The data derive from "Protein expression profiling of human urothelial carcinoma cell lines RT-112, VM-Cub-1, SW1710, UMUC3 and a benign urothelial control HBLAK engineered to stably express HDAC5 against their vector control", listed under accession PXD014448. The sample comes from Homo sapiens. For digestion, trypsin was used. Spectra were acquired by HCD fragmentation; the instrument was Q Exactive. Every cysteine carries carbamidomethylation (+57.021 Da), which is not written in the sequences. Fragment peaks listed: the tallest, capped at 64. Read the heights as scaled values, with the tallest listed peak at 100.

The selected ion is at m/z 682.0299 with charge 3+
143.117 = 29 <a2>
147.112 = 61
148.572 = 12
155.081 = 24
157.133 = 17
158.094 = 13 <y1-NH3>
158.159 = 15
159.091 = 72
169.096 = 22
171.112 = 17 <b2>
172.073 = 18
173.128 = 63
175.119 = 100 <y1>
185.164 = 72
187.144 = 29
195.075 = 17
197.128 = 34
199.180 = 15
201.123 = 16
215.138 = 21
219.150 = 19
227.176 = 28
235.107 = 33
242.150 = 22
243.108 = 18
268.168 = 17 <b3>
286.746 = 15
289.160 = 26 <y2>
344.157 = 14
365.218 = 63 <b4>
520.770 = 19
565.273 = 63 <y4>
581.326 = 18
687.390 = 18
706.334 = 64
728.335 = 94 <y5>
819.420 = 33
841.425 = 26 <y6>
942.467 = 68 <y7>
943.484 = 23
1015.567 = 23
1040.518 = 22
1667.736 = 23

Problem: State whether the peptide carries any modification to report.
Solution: None.

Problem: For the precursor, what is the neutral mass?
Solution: From (m/z − 1.00728) × 3 we get 2043.068 Da.

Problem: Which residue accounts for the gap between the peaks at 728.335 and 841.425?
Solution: The observed gap, 113.090, agrees with the residue mass of leucine or isoleucine (L/I), 113.084.

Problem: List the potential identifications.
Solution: {"GLPPAVPDELLTLYFENR": "firm, 99%"}